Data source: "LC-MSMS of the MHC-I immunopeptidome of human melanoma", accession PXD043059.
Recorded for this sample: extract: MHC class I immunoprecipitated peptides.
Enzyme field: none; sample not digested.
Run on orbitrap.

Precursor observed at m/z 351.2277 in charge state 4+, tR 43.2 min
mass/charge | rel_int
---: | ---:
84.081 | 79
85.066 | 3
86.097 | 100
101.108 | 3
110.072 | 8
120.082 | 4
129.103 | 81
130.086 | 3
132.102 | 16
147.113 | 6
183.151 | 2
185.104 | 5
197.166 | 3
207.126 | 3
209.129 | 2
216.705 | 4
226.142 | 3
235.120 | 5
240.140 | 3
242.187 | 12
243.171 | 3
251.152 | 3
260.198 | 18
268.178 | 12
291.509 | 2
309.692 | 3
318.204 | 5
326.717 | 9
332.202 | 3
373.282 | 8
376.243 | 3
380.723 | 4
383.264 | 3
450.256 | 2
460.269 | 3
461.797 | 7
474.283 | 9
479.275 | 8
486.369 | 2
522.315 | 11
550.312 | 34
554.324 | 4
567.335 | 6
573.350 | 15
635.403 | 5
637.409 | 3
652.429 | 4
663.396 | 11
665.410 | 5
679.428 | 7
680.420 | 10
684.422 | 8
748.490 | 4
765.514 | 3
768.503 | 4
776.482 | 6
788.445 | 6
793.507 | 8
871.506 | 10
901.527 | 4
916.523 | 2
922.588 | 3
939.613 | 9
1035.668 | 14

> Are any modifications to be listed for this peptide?
No modifications to list.

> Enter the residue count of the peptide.
It contains 11 residues.

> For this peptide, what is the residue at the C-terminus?
Residue: leucine or isoleucine (L/I).

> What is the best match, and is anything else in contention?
{"KLFRHPHIIKL": "99%"}

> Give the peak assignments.
132.102 y1, 260.198 y2, 373.282 y3, 486.369 y4, 242.187 b2, 916.523 b7, 243.171 y2-17, 450.256 b7-17^2+, 101.108 a1, 554.324 LFRH internal, 84.081 imm(K-17), 86.097 imm(L/I), 110.072 imm(H), 120.082 imm(F)

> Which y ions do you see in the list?
y1, y2, y3 and y4.

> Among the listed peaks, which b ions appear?
b2 and b7.

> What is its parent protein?
5'-AMP-activated protein kinase catalytic subunit alpha-2 (PRKAA2, P54646), residues 69 to 79 (not unique: other genes encoding it, 1).